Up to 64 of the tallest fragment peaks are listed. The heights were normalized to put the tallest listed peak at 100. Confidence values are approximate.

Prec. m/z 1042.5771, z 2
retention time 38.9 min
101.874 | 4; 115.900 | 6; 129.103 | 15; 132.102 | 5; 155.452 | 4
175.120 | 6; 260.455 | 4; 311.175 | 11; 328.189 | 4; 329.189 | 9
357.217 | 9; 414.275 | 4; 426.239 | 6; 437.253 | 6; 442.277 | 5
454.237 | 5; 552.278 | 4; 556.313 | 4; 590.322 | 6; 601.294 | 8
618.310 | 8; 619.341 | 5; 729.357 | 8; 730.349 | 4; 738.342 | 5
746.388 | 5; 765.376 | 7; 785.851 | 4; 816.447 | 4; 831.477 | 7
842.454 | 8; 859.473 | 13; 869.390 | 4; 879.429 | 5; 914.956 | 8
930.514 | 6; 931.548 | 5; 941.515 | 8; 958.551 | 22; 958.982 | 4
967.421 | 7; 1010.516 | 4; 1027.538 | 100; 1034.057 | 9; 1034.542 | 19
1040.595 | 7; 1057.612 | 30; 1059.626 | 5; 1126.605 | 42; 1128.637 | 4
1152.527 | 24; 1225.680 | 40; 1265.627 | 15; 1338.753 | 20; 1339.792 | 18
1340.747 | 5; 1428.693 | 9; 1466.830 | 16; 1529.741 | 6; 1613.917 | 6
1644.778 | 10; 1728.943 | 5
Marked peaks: y1 at 175.120 | y3 at 329.189 | y4 at 442.277 | y5 at 556.313 | y9 at 1027.538 | y10 at 1126.605 | y11 at 1225.680 | y12 at 1338.753 | y13 at 1466.830 | y14 at 1613.917 | b3 at 357.217 | b6 at 746.388 | b7 at 859.473 | b8 at 958.551 | b9 at 1057.612 | y9-NH3 at 1010.516 | b4-NH3 at 454.237 | b5-NH3 at 601.294 | b6-NH3 at 729.357 | b7-NH3 at 842.454 | b8-NH3 at 941.515 | b9-NH3 at 1040.595 | a7 at 831.477 | parent-NH3^2 at 1034.057
Ranked matches: {"KIDNFQLVVPSTWNLGPR": "secure"}
Modifications: none; Intensity explained: 59%; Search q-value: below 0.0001; Precursor neutral mass: 2083.140 Da

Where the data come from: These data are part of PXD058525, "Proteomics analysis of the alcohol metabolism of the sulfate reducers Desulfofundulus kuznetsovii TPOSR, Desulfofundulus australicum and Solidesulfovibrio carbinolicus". Experimental condition: material: cells; genotype: wild type; treatment: electron donor: methanol; dose: 20 mM; medium: sulfate basal medium with cobalt and vitamin B12; time: mid-exponential phase. Proteolysis: trypsin. Acquisition details: instrument Orbitrap Exploris 480, fragmentation HCD.